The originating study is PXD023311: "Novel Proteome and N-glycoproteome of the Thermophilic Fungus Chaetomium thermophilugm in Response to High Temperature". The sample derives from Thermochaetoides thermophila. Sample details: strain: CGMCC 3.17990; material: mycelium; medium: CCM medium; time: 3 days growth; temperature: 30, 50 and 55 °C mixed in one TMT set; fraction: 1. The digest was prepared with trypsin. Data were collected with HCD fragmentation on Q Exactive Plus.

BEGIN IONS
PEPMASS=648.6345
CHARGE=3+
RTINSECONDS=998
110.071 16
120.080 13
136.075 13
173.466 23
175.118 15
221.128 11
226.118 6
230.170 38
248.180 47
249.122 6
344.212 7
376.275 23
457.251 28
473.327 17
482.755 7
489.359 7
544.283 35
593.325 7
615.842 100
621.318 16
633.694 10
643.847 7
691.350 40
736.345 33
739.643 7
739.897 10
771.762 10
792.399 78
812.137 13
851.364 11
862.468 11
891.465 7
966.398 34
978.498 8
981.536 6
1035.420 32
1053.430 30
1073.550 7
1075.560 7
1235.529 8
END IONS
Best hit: (tmt)-NNYDN(deam)DSVTFSPQGR
Reliability: very strong
Molecular formula: C79[13C]4H123N22[15N]O31
Calculated mass: 1942.8860 Da
Precursor mass error: -2.2 ppm
Intensity explained: 59%
Cleavages seen: 11 of 14
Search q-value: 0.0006
Protein: Proteasome subunit alpha type (CTHT_0028210, G0S7I0)
Location: 4-18
Species: Chaetomium thermophilum
Stretches of unproven order: N2-Y3, P12-G14
Ion assignments:
y1 175.118
y4 457.251
y5 544.283
y6 691.350
y7 792.399
y8 891.465
y9 978.498
b1 344.212
b3 621.318
b4 736.345
b5 851.364
b6 966.398
b7 1053.430
b7-H2O 1035.420
b9-H2O 1235.529
a3 593.325
internal-TF-CO 221.128
internal-PQ 226.118
internal-TF 249.122
immonium F 120.080
immonium Y 136.075
cleaved tag 230.170